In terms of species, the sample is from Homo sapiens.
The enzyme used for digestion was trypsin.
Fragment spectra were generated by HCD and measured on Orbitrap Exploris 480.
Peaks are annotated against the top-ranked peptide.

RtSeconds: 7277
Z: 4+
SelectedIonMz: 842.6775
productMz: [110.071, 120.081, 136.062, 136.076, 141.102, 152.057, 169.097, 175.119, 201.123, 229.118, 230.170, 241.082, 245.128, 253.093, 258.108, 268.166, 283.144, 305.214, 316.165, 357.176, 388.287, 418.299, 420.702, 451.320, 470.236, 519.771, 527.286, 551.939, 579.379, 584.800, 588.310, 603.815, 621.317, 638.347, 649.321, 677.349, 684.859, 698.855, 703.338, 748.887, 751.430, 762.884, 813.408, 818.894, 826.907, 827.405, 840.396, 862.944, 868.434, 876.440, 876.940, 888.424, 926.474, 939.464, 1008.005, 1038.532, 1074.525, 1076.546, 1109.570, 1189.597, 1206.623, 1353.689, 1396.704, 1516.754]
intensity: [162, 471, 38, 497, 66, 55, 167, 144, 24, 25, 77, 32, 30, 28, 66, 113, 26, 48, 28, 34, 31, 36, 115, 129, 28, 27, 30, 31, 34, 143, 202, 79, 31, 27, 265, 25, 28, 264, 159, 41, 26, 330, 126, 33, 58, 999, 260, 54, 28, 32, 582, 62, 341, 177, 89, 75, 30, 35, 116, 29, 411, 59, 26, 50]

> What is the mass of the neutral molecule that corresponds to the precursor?
Neutral mass = 4 × (m/z − 1.00728) = 3366.681 Da.

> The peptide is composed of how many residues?
Residues: 26.

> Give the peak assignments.
imm(H): 110.07
imm(F): 120.08
imm(Y): 136.08
internal-PA-CO: 141.10
internal-PA: 169.10
y(1): 175.12
internal-EV-CO: 201.12
internal-EV: 229.12
internal-FP: 245.13
internal-HD: 253.09
internal-QE: 258.11
internal-PAV: 268.17
tag ion: 305.21
internal-FPA: 316.17
internal-EVQ: 357.18
y(7)++: 420.70
y(8)++: 470.24
y(9)++: 519.77
b(6)++: 527.29
b(7)++: 584.80
y(5): 588.31
y(11)++: 603.82
b(3): 621.32
b(8)++: 649.32
y(12)++: 677.35
b(9)++: 698.86
y(6): 703.34
b(10)++: 762.88
b(11)-NH3++: 818.89
b(11)++: 827.41
y(7): 840.40
b(12)-NH3++: 868.43
b(12)++: 876.94
b(13)++: 926.47
y(8): 939.46
b(14)++: 1008.01
y(9): 1038.53
y(10): 1109.57
y(11)-NH3: 1189.60
y(11): 1206.62
y(12): 1353.69
b(9): 1396.70
y(13): 1516.75

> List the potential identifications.
(tmtpro)-NSDRLYDEVQEVVYFPAVVHDNLGER
How sure: 0.99